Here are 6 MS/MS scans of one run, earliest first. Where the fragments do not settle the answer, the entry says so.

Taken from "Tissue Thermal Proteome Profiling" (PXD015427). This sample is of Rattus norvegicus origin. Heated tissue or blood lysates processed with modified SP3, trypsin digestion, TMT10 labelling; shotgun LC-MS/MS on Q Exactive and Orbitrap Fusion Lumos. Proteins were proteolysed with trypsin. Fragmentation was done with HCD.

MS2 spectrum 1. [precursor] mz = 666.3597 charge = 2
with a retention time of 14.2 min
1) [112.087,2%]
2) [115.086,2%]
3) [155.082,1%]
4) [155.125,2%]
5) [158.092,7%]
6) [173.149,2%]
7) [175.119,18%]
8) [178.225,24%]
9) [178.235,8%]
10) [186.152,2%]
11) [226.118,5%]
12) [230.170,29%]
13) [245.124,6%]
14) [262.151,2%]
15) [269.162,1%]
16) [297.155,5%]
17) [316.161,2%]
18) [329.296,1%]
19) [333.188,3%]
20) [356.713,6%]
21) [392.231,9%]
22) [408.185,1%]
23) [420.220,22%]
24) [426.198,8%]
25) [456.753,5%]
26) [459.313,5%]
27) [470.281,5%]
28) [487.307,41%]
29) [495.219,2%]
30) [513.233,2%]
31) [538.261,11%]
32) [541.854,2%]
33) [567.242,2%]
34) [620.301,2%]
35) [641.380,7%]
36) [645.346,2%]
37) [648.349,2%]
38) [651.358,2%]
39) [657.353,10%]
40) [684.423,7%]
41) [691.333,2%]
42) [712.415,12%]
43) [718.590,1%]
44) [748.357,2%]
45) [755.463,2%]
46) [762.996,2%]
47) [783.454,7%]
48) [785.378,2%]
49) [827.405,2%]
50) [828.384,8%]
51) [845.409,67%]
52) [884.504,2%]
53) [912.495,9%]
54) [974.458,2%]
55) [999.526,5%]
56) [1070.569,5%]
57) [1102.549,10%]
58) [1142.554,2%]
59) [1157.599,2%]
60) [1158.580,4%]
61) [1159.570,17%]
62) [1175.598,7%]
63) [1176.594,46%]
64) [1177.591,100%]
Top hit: [TMT6plex]-KEPGAAESASR [likely] / K[TMT6plex]EPGAAESASR [long shot]
Protein's organism: Rattus norvegicus
Precursor neutral mass: 1330.705 Da
Explained peaks under the best match:
1) [112.087,2%] "immonium R-NH3"
2) [115.086,2%] "?"
3) [155.082,1%] "int PG"
4) [155.125,2%] "?"
5) [158.092,7%] "y1-NH3"
6) [173.149,2%] "?"
7) [175.119,18%] "y1"
8) [178.225,24%] "?"
9) [178.235,8%] "?"
10) [186.152,2%] "?"
11) [226.118,5%] "int PGA"
12) [230.170,29%] "tag ion"
13) [245.124,6%] "y2-NH3"
14) [262.151,2%] "y2"
15) [269.162,1%] "?"
16) [297.155,5%] "int PGAA"
17) [316.161,2%] "y3-NH3"
18) [329.296,1%] "?"
19) [333.188,3%] "y3"
20) [356.713,6%] "b5(2+)"
21) [392.231,9%] "b6(2+)"
22) [408.185,1%] "?"
23) [420.220,22%] "y4"
24) [426.198,8%] "int PGAAE"
25) [456.753,5%] "b7(2+)"
26) [459.313,5%] "a2"
27) [470.281,5%] "b2-NH3"
28) [487.307,41%] "b2"
29) [495.219,2%] "?"
30) [513.233,2%] "int PGAAES"
31) [538.261,11%] "?"
32) [541.854,2%] "?"
33) [567.242,2%] "?"
34) [620.301,2%] "y6"
35) [641.380,7%] "b4"
36) [645.346,2%] "?"
37) [648.349,2%] "?"
38) [651.358,2%] "?"
39) [657.353,10%] "p-H2O(2+)"
40) [684.423,7%] "a5"
41) [691.333,2%] "y7"
42) [712.415,12%] "b5"
43) [718.590,1%] "?"
44) [748.357,2%] "y8"
45) [755.463,2%] "a6"
46) [762.996,2%] "?"
47) [783.454,7%] "b6"
48) [785.378,2%] "?"
49) [827.405,2%] "y9-H2O"
50) [828.384,8%] "y9-NH3"
51) [845.409,67%] "y9"
52) [884.504,2%] "a7"
53) [912.495,9%] "b7"
54) [974.458,2%] "y10"
55) [999.526,5%] "b8"
56) [1070.569,5%] "b9"
57) [1102.549,10%] "?"
58) [1142.554,2%] "?"
59) [1157.599,2%] "b10"
60) [1158.580,4%] "?"
61) [1159.570,17%] "?"
62) [1175.598,7%] "?"
63) [1176.594,46%] "?"
64) [1177.591,100%] "?"

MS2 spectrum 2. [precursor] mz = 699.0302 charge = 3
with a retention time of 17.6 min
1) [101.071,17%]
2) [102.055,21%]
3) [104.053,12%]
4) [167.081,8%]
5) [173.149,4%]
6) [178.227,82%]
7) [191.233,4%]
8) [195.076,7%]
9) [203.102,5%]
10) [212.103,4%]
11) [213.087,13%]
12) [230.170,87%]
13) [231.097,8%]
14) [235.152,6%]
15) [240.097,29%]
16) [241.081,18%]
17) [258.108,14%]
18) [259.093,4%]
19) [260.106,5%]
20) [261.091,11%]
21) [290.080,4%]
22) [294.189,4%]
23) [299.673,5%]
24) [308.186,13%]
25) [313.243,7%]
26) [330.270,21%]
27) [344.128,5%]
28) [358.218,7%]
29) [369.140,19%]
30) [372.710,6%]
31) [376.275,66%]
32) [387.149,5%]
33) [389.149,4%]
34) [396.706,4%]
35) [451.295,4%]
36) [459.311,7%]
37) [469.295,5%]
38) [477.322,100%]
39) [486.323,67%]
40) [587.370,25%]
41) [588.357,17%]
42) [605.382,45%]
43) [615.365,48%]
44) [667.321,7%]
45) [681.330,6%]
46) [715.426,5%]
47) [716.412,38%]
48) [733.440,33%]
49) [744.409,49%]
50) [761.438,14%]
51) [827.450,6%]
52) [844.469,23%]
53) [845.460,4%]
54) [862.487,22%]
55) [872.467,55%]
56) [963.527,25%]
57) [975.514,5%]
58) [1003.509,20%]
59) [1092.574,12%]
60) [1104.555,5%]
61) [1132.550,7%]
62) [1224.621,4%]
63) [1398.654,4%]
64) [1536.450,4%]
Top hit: K[TMT6plex]QEEQMETEQQTK[TMT6plex] [near certain]
PTMs: a TMT 6/10/11-plex tag on K1 and a TMT 6/10/11-plex tag on K13
Mass error: +0.9 ppm
Share of listed intensity explained: 85%
Protein's organism: Rattus norvegicus
Precursor neutral mass: 2094.069 Da
Explained peaks:
1) [101.071,17%] "immonium Q"
2) [102.055,21%] "immonium E"
3) [104.053,12%] "immonium M"
4) [167.081,8%] "?"
5) [173.149,4%] "?"
6) [178.227,82%] "?"
7) [191.233,4%] "?"
8) [195.076,7%] "?"
9) [203.102,5%] "int ET-CO"
10) [212.103,4%] "?"
11) [213.087,13%] "int ET-H2O"
12) [230.170,87%] "tag ion"
13) [231.097,8%] "int ET"
14) [235.152,6%] "b2-NH3(2+)"
15) [240.097,29%] "int QE-H2O"
16) [241.081,18%] "int EE-H2O"
17) [258.108,14%] "int QE"
18) [259.093,4%] "int EE"
19) [260.106,5%] "int QM"
20) [261.091,11%] "int ME"
21) [290.080,4%] "?"
22) [294.189,4%] "y3-H2O(2+)"
23) [299.673,5%] "b3-NH3(2+)"
24) [308.186,13%] "b3(2+)"
25) [313.243,7%] "?"
26) [330.270,21%] "a1"
27) [344.128,5%] "?"
28) [358.218,7%] "y4-H2O(2+)"
29) [369.140,19%] "int QEE-H2O"
30) [372.710,6%] "b4(2+)"
31) [376.275,66%] "y1"
32) [387.149,5%] "int QEE"
33) [389.149,4%] "int EQM"
34) [396.706,4%] "?"
35) [451.295,4%] "?"
36) [459.311,7%] "y2-H2O"
37) [469.295,5%] "b2-NH3"
38) [477.322,100%] "y2"
39) [486.323,67%] "b2"
40) [587.370,25%] "a3"
41) [588.357,17%] "y3-NH3"
42) [605.382,45%] "y3"
43) [615.365,48%] "b3"
44) [667.321,7%] "?"
45) [681.330,6%] "?"
46) [715.426,5%] "y4-H2O"
47) [716.412,38%] "y4-NH3"
48) [733.440,33%] "y4"
49) [744.409,49%] "b4"
50) [761.438,14%] "?"
51) [827.450,6%] "?"
52) [844.469,23%] "y5-H2O"
53) [845.460,4%] "y5-NH3"
54) [862.487,22%] "y5"
55) [872.467,55%] "b5"
56) [963.527,25%] "y6"
57) [975.514,5%] "a6"
58) [1003.509,20%] "b6"
59) [1092.574,12%] "y7"
60) [1104.555,5%] "a7"
61) [1132.550,7%] "b7"
62) [1224.621,4%] "?"
63) [1398.654,4%] "?"
64) [1536.450,4%] "?"

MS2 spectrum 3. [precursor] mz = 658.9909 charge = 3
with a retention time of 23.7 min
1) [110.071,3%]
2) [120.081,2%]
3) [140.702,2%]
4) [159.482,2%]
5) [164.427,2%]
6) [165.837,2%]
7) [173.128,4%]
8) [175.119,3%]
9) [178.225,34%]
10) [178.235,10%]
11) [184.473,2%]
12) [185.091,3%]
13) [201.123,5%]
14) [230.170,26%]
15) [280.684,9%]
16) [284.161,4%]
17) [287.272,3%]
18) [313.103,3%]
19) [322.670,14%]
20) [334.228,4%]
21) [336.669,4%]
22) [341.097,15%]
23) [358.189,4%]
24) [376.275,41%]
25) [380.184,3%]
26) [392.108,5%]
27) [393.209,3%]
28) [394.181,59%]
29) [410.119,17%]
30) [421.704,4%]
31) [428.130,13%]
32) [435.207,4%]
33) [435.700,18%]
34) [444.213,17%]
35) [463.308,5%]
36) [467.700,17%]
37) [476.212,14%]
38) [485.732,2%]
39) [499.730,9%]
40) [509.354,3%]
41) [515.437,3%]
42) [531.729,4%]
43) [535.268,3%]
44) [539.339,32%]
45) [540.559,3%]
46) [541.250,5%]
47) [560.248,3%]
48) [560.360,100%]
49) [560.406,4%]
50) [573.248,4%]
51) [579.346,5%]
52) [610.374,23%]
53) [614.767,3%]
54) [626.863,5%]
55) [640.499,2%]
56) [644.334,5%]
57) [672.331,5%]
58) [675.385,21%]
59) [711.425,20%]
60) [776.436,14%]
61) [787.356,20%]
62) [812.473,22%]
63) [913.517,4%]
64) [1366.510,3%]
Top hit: [TMT6plex]-SW[Dioxidation]HDM[Oxidation]QTTTAYK[TMT6plex] [very likely]
PTMs: a TMT 6/10/11-plex tag on the N-terminus, dioxidation on W2, oxidation on M5 and a TMT 6/10/11-plex tag on K12
Mass error: -2.5 ppm
Share of listed intensity explained: 41%
Protein's organism: Rattus norvegicus
Precursor neutral mass: 1973.951 Da
Explained peaks:
1) [110.071,3%] "immonium H"
2) [120.081,2%] "?"
3) [140.702,2%] "?"
4) [159.482,2%] "?"
5) [164.427,2%] "?"
6) [165.837,2%] "?"
7) [173.128,4%] "?"
8) [175.119,3%] "?"
9) [178.225,34%] "?"
10) [178.235,10%] "?"
11) [184.473,2%] "?"
12) [185.091,3%] "?"
13) [201.123,5%] "?"
14) [230.170,26%] "tag ion"
15) [280.684,9%] "?"
16) [284.161,4%] "?"
17) [287.272,3%] "?"
18) [313.103,3%] "?"
19) [322.670,14%] "?"
20) [334.228,4%] "?"
21) [336.669,4%] "b3(2+)"
22) [341.097,15%] "?"
23) [358.189,4%] "?"
24) [376.275,41%] "y1"
25) [380.184,3%] "?"
26) [392.108,5%] "?"
27) [393.209,3%] "?"
28) [394.181,59%] "b4(2+)"
29) [410.119,17%] "?"
30) [421.704,4%] "?"
31) [428.130,13%] "?"
32) [435.207,4%] "?"
33) [435.700,18%] "?"
34) [444.213,17%] "?"
35) [463.308,5%] "?"
36) [467.700,17%] "b5(2+)"
37) [476.212,14%] "?"
38) [485.732,2%] "?"
39) [499.730,9%] "?"
40) [509.354,3%] "?"
41) [515.437,3%] "?"
42) [531.729,4%] "b6(2+)"
43) [535.268,3%] "b2"
44) [539.339,32%] "y2"
45) [540.559,3%] "?"
46) [541.250,5%] "?"
47) [560.248,3%] "?"
48) [560.360,100%] "?"
49) [560.406,4%] "?"
50) [573.248,4%] "b7-H2O(2+)"
51) [579.346,5%] "?"
52) [610.374,23%] "y3"
53) [614.767,3%] "?"
54) [626.863,5%] "?"
55) [640.499,2%] "?"
56) [644.334,5%] "a3"
57) [672.331,5%] "b3"
58) [675.385,21%] "?"
59) [711.425,20%] "y4"
60) [776.436,14%] "?"
61) [787.356,20%] "b4"
62) [812.473,22%] "y5"
63) [913.517,4%] "y6"
64) [1366.510,3%] "?"

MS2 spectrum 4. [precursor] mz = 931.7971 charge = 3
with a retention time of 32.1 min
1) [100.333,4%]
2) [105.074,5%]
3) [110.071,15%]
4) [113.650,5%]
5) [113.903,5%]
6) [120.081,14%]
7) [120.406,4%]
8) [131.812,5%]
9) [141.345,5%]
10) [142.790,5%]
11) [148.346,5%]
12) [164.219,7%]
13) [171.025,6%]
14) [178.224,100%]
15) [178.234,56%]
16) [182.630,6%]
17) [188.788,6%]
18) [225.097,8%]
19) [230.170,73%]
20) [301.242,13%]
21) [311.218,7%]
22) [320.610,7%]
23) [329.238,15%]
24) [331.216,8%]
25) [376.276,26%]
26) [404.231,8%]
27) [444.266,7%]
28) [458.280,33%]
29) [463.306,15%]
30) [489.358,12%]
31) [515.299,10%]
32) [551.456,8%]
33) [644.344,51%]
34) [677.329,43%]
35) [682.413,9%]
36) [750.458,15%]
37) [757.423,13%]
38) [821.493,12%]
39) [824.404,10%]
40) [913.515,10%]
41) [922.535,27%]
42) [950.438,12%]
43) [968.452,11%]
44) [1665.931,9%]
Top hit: [TMT6plex]-SSSADFGSFSTSQSHQTASTVSK[TMT6plex] picked at isotope +1 [very likely]
PTMs: a TMT 6/10/11-plex tag on the N-terminus and a TMT 6/10/11-plex tag on K23
Share of listed intensity explained: 39%
Protein's organism: Rattus norvegicus
Precursor neutral mass: 2792.369 Da (M+1 peak)
Explained peaks:
1) [100.333,4%] "?"
2) [105.074,5%] "?"
3) [110.071,15%] "immonium H"
4) [113.650,5%] "?"
5) [113.903,5%] "?"
6) [120.081,14%] "immonium F"
7) [120.406,4%] "?"
8) [131.812,5%] "?"
9) [141.345,5%] "?"
10) [142.790,5%] "?"
11) [148.346,5%] "?"
12) [164.219,7%] "?"
13) [171.025,6%] "?"
14) [178.224,100%] "?"
15) [178.234,56%] "?"
16) [182.630,6%] "?"
17) [188.788,6%] "?"
18) [225.097,8%] "?"
19) [230.170,73%] "tag ion"
20) [301.242,13%] "?"
21) [311.218,7%] "?"
22) [320.610,7%] "?"
23) [329.238,15%] "?"
24) [331.216,8%] "?"
25) [376.276,26%] "y1"
26) [404.231,8%] "b2"
27) [444.266,7%] "?"
28) [458.280,33%] "?"
29) [463.306,15%] "y2"
30) [489.358,12%] "?"
31) [515.299,10%] "?"
32) [551.456,8%] "?"
33) [644.344,51%] "?"
34) [677.329,43%] "b5"
35) [682.413,9%] "?"
36) [750.458,15%] "y5"
37) [757.423,13%] "?"
38) [821.493,12%] "y6"
39) [824.404,10%] "b6"
40) [913.515,10%] "?"
41) [922.535,27%] "y7"
42) [950.438,12%] "b8-H2O"
43) [968.452,11%] "b8"
44) [1665.931,9%] "?"

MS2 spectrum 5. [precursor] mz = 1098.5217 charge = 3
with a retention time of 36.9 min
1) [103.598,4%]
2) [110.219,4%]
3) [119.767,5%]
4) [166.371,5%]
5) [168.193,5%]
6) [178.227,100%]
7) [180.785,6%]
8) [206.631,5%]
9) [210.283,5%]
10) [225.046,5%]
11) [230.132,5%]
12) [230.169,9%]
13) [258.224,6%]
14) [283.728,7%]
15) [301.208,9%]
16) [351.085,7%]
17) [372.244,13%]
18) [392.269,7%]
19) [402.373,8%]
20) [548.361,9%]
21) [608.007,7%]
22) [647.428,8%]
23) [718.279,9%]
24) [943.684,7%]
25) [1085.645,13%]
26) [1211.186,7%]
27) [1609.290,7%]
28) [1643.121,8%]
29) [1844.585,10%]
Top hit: [TMT6plex]-AAPSSEGDSC[Carbamidomethyl]DGVEAADTEEPGGNIVATK[TMT6plex] picked at isotope +1 [toss-up]
Precursor neutral mass: 3292.543 Da (M+1 peak)
Explained peaks:
1) [103.598,4%] "?"
2) [110.219,4%] "?"
3) [119.767,5%] "?"
4) [166.371,5%] "?"
5) [168.193,5%] "?"
6) [178.227,100%] "?"
7) [180.785,6%] "?"
8) [206.631,5%] "?"
9) [210.283,5%] "?"
10) [225.046,5%] "?"
11) [230.132,5%] "?"
12) [230.169,9%] "tag ion"
13) [258.224,6%] "?"
14) [283.728,7%] "?"
15) [301.208,9%] "b1"
16) [351.085,7%] "?"
17) [372.244,13%] "b2"
18) [392.269,7%] "?"
19) [402.373,8%] "?"
20) [548.361,9%] "y3"
21) [608.007,7%] "?"
22) [647.428,8%] "y4"
23) [718.279,9%] "?"
24) [943.684,7%] "?"
25) [1085.645,13%] "y9"
26) [1211.186,7%] "?"
27) [1609.290,7%] "?"
28) [1643.121,8%] "?"
29) [1844.585,10%] "?"

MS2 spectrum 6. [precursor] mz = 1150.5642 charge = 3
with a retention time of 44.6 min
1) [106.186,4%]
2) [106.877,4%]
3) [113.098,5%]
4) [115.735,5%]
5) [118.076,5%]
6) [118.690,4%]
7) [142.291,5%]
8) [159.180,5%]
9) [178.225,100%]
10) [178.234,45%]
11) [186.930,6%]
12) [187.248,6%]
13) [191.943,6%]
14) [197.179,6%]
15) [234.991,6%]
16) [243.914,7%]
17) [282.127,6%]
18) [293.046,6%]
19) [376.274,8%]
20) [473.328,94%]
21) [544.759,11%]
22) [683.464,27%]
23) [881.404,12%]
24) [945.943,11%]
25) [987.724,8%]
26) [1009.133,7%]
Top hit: [TMT6plex]-AREEEEDSTIEAGDQVSDDTVEMPLPK[TMT6plex] picked at isotope +1 [toss-up]
Precursor neutral mass: 3448.671 Da (M+1 peak)
Explained peaks:
1) [106.186,4%] "?"
2) [106.877,4%] "?"
3) [113.098,5%] "?"
4) [115.735,5%] "?"
5) [118.076,5%] "?"
6) [118.690,4%] "?"
7) [142.291,5%] "?"
8) [159.180,5%] "?"
9) [178.225,100%] "?"
10) [178.234,45%] "?"
11) [186.930,6%] "?"
12) [187.248,6%] "?"
13) [191.943,6%] "?"
14) [197.179,6%] "?"
15) [234.991,6%] "?"
16) [243.914,7%] "?"
17) [282.127,6%] "?"
18) [293.046,6%] "?"
19) [376.274,8%] "y1"
20) [473.328,94%] "y2"
21) [544.759,11%] "b7(2+)"
22) [683.464,27%] "y4"
23) [881.404,12%] "b14(2+)"
24) [945.943,11%] "?"
25) [987.724,8%] "?"
26) [1009.133,7%] "?"